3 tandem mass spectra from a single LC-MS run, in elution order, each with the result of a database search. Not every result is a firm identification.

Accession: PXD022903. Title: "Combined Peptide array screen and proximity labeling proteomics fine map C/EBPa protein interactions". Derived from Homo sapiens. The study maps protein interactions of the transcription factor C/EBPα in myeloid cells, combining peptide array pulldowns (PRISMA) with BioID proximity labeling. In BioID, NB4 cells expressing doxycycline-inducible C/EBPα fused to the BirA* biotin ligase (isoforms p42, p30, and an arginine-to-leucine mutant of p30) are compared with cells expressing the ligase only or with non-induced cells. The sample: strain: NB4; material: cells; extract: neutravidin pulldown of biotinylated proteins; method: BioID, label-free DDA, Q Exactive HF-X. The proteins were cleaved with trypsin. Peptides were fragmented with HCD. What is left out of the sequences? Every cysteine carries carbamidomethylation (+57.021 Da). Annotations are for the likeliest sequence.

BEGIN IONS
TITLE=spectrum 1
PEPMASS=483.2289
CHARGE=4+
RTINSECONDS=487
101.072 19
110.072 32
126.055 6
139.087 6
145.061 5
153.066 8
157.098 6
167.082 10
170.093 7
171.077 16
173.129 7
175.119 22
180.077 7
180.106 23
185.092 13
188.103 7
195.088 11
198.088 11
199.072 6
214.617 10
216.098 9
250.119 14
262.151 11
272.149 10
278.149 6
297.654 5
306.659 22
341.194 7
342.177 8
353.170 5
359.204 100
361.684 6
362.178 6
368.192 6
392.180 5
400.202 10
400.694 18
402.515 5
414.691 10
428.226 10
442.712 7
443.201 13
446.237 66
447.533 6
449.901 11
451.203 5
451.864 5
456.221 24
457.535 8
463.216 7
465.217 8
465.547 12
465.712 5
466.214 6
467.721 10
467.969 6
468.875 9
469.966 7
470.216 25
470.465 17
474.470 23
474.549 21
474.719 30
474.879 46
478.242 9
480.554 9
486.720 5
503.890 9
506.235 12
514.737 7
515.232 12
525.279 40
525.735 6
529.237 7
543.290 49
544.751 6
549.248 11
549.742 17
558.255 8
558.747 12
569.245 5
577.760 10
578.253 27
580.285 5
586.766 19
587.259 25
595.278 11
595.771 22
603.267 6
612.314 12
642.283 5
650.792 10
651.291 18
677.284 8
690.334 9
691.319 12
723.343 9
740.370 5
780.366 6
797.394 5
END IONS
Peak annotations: -
Assignment: unassigned

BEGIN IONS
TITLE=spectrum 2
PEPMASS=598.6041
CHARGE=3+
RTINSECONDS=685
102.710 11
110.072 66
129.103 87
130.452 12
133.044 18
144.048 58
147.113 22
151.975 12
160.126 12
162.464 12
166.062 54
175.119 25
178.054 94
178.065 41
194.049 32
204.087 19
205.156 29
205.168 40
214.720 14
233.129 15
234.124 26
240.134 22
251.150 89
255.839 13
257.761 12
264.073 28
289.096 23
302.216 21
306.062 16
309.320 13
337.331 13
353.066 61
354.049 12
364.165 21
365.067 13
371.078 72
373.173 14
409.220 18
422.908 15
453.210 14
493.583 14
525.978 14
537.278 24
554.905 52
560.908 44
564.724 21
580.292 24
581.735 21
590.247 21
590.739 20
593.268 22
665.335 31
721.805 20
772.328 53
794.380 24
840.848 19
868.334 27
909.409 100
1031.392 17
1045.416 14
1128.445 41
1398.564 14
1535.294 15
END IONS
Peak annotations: -
Assignment: unidentified

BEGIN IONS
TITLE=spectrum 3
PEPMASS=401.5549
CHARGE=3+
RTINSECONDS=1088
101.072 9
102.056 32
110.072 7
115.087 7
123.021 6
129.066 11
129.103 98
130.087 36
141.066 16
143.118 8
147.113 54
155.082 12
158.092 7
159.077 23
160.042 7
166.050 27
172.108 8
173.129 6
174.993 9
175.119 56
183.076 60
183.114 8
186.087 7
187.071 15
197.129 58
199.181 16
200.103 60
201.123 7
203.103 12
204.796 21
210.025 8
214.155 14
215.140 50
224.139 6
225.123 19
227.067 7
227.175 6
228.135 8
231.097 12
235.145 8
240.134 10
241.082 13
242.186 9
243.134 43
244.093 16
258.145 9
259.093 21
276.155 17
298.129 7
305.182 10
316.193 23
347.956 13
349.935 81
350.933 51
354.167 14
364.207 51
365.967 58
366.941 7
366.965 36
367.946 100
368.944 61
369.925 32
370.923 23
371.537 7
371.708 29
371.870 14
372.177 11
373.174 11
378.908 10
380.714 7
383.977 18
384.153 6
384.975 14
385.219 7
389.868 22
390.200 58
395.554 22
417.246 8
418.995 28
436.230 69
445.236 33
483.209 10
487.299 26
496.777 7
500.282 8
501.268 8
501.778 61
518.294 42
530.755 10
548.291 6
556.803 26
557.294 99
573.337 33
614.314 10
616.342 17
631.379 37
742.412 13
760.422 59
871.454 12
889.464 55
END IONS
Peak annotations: {"y1 +K": 147.11, "y2 +E": 276.16, "y3 +N": 390.20, "y4 +K": 518.29, "y5 +L": 631.38, "y5^2+": 316.19, "y6 +E": 760.42, "y6^2+": 380.71, "y7 +E": 889.46, "y7^2+": 445.24, "y8^2+ +I": 501.78, "b2 +AQ": 200.10, "y1-H2O": 129.10, "y1-NH3": 130.09, "y2-H2O": 258.15, "y3-NH3": 373.17, "y4-H2O": 500.28, "y4-NH3": 501.27, "y6-H2O": 742.41, "y6-H2O^2+": 371.71, "y7-H2O": 871.45, "y7-H2O^2+": 436.23, "y9-H2O^2+": 556.80, "y9-NH3^2+": 557.29, "b2-NH3": 183.08, "a2": 172.11, "int. IEE-H2O": 354.17, "int. IEE": 372.18, "Imm-Q": 101.07, "Imm-E": 102.06}
Assignment: AQIEELKNEK at M+1
How sure: almost certain
Modified residues: none; Bonds covered: 8 of 9; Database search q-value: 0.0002